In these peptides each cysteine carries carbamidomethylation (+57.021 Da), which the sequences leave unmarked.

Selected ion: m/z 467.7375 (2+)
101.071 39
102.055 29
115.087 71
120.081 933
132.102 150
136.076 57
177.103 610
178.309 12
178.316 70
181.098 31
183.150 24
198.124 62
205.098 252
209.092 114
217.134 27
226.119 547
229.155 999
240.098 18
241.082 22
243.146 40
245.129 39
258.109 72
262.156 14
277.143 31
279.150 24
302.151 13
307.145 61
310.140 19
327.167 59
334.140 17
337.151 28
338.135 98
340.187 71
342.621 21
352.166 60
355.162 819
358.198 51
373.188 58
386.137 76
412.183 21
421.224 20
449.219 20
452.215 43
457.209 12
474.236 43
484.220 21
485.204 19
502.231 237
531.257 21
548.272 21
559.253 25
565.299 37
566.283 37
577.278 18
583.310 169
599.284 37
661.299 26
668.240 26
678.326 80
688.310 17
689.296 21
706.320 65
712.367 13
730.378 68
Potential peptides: {"GFFPQEPL": "99%"}
Modified residues: none; Chemical formula: C46H63N9O12; Monoisotopic mass: 933.4596 Da; Share of listed intensity explained: 83%; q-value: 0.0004; Observed mass: 933.460 Da; Specificity: one end was not made by the enzyme; Order taken from the database: G1-F2
Fragment ions:
mz,ion
101.071,immonium Q
102.055,immonium E
120.081,immonium F
132.102,y1
177.103,a2
198.124,internal PQ-CO
205.098,b2
217.134,internal FP-CO
226.119,internal PQ
229.155,y2
240.098,internal QE-H2O
245.129,internal FP
258.109,internal QE
337.151,internal PQE-H2O
340.187,y3-H2O
352.166,b3
355.162,internal PQE
358.198,y3
373.188,internal FPQ
421.224,a4
449.219,b4
452.215,internal PQEP
502.231,internal FPQE
565.299,y5-H2O
566.283,y5-NH3
577.278,b5
583.310,y5
678.326,a6
688.310,b6-H2O
689.296,b6-NH3
706.320,b6
712.367,y6-H2O
730.378,y6

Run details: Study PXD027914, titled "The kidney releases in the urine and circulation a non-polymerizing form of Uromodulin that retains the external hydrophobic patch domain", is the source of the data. Biological source: Homo sapiens. Sample conditions: method: Orbitrap Fusion Lumos, chymotrypsin digest, EThcD. Peptides were produced with chymotrypsin as the protease. Precursor fragmentation: HCD.